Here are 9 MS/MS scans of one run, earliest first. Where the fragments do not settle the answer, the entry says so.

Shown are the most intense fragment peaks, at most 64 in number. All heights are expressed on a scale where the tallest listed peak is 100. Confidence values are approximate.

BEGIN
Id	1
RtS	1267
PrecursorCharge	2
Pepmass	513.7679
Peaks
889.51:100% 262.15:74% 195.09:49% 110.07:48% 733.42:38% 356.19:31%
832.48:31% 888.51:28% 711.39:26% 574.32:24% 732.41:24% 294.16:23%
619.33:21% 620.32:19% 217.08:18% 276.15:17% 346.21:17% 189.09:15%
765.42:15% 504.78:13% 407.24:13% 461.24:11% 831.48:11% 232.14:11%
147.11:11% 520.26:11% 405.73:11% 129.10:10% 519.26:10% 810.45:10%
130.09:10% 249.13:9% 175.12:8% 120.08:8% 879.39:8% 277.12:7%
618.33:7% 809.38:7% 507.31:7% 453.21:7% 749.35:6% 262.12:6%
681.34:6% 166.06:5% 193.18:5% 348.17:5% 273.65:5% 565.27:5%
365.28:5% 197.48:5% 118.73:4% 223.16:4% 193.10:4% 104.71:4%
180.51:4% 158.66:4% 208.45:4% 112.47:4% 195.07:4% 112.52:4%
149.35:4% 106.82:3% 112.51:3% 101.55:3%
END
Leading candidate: SQ[Deamidated]VHLDAGAK (99%)
Stretches of unproven order: S1-Q2, A7-G8
Peak assignments:
| m/z | ion |
|---|---|
| 110.07 | immonium H |
| 356.19 | y7^2+ |
| 711.39 | y7 |
| 574.32 | y6 |
| 217.08 | b2 |
| 346.21 | y4 |
| 189.09 | a2 |
| 461.24 | y5 |
| 147.11 | y1 |
| 405.73 | y8^2+ |
| 129.10 | y1-H2O |
| 810.45 | y8 |
| 130.09 | y1-NH3 |
| 809.38 | b8 |
| 453.21 | b4 |

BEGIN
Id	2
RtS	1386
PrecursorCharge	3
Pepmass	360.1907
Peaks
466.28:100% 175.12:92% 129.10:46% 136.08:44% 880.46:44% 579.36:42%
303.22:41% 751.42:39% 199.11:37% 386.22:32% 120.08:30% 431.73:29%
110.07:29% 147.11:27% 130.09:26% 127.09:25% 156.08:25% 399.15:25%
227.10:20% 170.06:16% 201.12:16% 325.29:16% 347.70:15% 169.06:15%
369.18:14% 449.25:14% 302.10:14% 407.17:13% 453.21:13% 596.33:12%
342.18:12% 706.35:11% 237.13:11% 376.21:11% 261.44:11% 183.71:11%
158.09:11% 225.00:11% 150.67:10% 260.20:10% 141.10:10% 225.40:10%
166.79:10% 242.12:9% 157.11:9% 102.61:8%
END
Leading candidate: TPEGDIYKR (99%)
Stretches of unproven order: T1-P2
Peak assignments:
| m/z | ion |
|---|---|
| 466.28 | y3 |
| 175.12 | y1 |
| 136.08 | immonium Y |
| 880.46 | y7 |
| 579.36 | y4 |
| 303.22 | y2 |
| 751.42 | y6 |
| 199.11 | b2 |
| 431.73 | y7-H2O^2+ |
| 399.15 | internal-PEGD |
| 227.10 | internal-PE |
| 347.70 | y5^2+ |
| 449.25 | y3-NH3 |
| 302.10 | internal-EGD |
| 376.21 | y6^2+ |
| 158.09 | y1-NH3 |
| 157.11 | y1-H2O |

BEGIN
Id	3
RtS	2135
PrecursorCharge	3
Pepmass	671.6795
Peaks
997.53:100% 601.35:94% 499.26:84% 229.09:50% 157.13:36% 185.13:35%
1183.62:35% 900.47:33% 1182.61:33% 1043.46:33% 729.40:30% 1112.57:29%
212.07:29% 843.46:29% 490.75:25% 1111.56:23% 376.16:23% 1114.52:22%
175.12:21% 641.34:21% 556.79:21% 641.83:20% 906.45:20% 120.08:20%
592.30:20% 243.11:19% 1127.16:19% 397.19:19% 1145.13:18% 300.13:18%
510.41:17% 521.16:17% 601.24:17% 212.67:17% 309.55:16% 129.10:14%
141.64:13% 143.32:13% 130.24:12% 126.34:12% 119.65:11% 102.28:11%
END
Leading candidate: IAGNNNFVANPGNQPSNKR as its M+1 isotope (95%)
Stretches of unproven order: I1-A2, G3-F7, P15-K18
Peak assignments:
| m/z | ion |
|---|---|
| 997.53 | y9 |
| 601.35 | y5 |
| 499.26 | y9^2+ |
| 229.09 | internal-NN |
| 157.13 | a2 |
| 185.13 | b2 |
| 1183.62 | y11 13C |
| 900.47 | y8 |
| 1182.61 | y11 |
| 729.40 | y6 |
| 1112.57 | b11 |
| 843.46 | y7 |
| 490.75 | y9-NH3^2+ |
| 1111.56 | y10 |
| 376.16 | internal-NNF |
| 175.12 | y1 |
| 641.34 | y12^2+ |
| 120.08 | immonium F |
| 243.11 | internal-NQ |
| 397.19 | internal-PGNQ |
| 300.13 | internal-GNQ |

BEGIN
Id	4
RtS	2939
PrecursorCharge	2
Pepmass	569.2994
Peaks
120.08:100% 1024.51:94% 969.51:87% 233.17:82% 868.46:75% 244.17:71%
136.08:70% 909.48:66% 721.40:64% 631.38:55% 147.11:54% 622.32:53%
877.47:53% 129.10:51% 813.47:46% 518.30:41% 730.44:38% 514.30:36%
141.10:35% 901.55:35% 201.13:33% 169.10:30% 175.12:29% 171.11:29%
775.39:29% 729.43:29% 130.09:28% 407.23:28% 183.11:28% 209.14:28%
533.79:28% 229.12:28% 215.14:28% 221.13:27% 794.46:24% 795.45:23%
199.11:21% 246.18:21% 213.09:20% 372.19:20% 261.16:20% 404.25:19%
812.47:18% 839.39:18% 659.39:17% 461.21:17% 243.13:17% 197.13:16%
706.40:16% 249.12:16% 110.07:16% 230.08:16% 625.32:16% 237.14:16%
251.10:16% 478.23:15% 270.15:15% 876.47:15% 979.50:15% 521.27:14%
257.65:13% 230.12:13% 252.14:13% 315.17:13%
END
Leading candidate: LDN[Deamidated]YINSAVK (99%)
Stretches of unproven order: S7-A8
Peak assignments:
| m/z | ion |
|---|---|
| 1024.51 | y9 |
| 136.08 | immonium Y |
| 909.48 | y8 |
| 631.38 | y6 |
| 147.11 | y1 |
| 129.10 | y1-H2O |
| 518.30 | y5 |
| 201.13 | a2 |
| 130.09 | y1-NH3 |
| 229.12 | b2 |
| 794.46 | y7 |
| 246.18 | y2 |
| 404.25 | y4 |
| 478.23 | internal-YINS |
| 315.17 | internal-INS |

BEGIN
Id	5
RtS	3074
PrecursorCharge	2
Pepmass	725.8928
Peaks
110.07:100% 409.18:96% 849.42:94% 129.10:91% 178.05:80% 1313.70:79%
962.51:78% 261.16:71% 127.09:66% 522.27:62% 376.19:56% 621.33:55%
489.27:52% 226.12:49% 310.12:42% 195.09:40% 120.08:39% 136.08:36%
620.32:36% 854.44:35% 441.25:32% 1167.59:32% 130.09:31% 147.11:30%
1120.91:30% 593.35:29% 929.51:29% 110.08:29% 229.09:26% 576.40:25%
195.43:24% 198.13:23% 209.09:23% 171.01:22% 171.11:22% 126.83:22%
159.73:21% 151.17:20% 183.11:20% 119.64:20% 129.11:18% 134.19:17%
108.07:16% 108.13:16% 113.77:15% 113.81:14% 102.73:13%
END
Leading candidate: HGDVIVNNLIN[Deamidated]NK (75%) / HGDVIVNNLINN[Deamidated]K (20%)
These differ only in where the modification sits.
Peak assignments (top candidate):
| m/z | ion |
|---|---|
| 110.07 | immonium H |
| 409.18 | b4 |
| 849.42 | b8 |
| 129.10 | y1-H2O |
| 1313.70 | y12 |
| 962.51 | b9 |
| 261.16 | y2 |
| 522.27 | b5 |
| 376.19 | y3 |
| 621.33 | b6 |
| 489.27 | y4 |
| 310.12 | b3 |
| 195.09 | b2 |
| 441.25 | internal-IVNN |
| 130.09 | y1-NH3 |
| 147.11 | y1 |
| 929.51 | y8 |
| 229.09 | internal-NN |

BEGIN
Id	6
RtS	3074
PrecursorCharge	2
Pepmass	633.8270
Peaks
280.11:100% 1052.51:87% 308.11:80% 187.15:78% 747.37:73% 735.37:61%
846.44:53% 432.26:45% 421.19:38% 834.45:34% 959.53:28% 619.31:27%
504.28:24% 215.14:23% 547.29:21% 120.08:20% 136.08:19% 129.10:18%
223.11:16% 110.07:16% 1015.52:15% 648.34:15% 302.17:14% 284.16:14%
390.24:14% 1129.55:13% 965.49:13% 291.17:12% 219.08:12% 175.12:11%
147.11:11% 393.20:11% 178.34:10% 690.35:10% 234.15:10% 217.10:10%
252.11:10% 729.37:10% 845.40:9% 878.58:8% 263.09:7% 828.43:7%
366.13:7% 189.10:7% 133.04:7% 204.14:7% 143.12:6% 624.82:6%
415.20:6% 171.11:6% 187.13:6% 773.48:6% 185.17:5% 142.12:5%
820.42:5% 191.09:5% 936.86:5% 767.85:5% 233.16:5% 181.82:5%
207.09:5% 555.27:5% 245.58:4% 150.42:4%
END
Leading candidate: TISMVSTN[Deamidated]GLSR (99%)
Stretches of unproven order: T1-I2, G9-S11
Peak assignments:
| m/z | ion |
|---|---|
| 1052.51 | y10 |
| 187.15 | a2 |
| 735.37 | y7 |
| 432.26 | y4 |
| 834.45 | y8 |
| 619.31 | b6 |
| 215.14 | b2 |
| 547.29 | y5 |
| 648.34 | y6 |
| 302.17 | b3 |
| 284.16 | b3-H2O |
| 965.49 | y9 |
| 175.12 | y1 |
| 624.82 | prec-H2O^2+ |
| 415.20 | b4-H2O |

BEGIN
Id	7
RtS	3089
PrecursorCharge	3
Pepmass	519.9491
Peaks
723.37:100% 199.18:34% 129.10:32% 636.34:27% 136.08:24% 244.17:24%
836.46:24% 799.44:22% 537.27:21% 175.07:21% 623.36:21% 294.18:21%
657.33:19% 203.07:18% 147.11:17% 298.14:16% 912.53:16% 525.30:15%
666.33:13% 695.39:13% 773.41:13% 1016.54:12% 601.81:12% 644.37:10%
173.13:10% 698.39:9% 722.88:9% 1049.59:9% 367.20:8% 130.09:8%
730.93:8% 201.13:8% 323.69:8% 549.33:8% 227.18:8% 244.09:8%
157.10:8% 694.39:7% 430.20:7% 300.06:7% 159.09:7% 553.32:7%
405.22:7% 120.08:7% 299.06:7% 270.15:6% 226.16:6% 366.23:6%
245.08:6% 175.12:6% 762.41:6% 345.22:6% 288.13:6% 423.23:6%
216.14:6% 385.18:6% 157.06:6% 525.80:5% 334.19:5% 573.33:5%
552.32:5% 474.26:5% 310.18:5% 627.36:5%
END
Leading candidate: IIEWN[Deamidated]KEAVETPK (99%)
Stretches of unproven order: none
Peak assignments:
| m/z | ion |
|---|---|
| 199.18 | a2 |
| 129.10 | y1-H2O |
| 244.17 | y2 |
| 657.33 | b5 |
| 147.11 | y1 |
| 666.33 | y11^2+ |
| 773.41 | y7 |
| 1016.54 | y9 |
| 601.81 | y10^2+ |
| 644.37 | y6 |
| 722.88 | y12^2+ |
| 130.09 | y1-NH3 |
| 227.18 | b2 |
| 159.09 | immonium W |
| 226.16 | y2-H2O |
| 345.22 | y3 |
| 573.33 | y5 |
| 474.26 | y4 |

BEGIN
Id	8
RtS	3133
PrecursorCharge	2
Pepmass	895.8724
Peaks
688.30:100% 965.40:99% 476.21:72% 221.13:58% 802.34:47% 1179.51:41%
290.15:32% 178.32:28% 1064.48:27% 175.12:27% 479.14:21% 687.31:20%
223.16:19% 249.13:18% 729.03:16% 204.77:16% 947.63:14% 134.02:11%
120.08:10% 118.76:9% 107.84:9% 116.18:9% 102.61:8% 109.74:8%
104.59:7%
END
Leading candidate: TFDTM[Oxidation]DVYNPDGQ[Deamidated]DR (98%)
Stretches of unproven order: T1-F2, D3-M5, P10-D11, G12-Q13
Peak assignments:
| m/z | ion |
|---|---|
| 688.30 | y6 |
| 965.40 | y8 |
| 476.21 | y4 |
| 221.13 | a2 |
| 802.34 | y7 |
| 1179.51 | y10 |
| 290.15 | y2 |
| 1064.48 | y9 |
| 175.12 | y1 |
| 479.14 | internal-DTM[Oxidation]D |
| 249.13 | b2 |
| 120.08 | immonium F |

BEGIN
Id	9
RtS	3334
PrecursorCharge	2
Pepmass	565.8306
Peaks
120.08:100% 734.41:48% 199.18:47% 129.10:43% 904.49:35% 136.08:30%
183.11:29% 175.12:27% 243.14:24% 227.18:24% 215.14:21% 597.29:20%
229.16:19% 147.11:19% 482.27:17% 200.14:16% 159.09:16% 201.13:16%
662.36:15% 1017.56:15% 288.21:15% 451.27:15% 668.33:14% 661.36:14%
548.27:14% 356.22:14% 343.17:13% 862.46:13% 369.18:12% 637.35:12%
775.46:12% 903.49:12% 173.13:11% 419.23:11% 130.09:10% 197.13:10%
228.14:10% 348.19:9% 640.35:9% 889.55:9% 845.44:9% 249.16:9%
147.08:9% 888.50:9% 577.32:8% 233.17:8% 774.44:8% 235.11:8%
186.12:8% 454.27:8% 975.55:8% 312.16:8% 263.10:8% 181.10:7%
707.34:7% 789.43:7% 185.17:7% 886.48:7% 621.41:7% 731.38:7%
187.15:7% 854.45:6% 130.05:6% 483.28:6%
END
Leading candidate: ILEIIEANSK as its M+1 isotope (99%)
Stretches of unproven order: N8-S9
Peak assignments:
| m/z | ion |
|---|---|
| 199.18 | a2 |
| 129.10 | y1-H2O |
| 904.49 | y8 13C |
| 227.18 | b2 |
| 147.11 | y1 |
| 662.36 | y6 13C |
| 661.36 | y6 |
| 548.27 | y5 |
| 356.22 | b3 |
| 903.49 | y8 |
| 419.23 | y4 |
| 130.09 | y1-NH3 |
| 348.19 | y3 |
| 774.44 | y7 |

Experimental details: The proteins underwent trypsin digestion. Instrument: Orbitrap Fusion Lumos (fragmentation by HCD).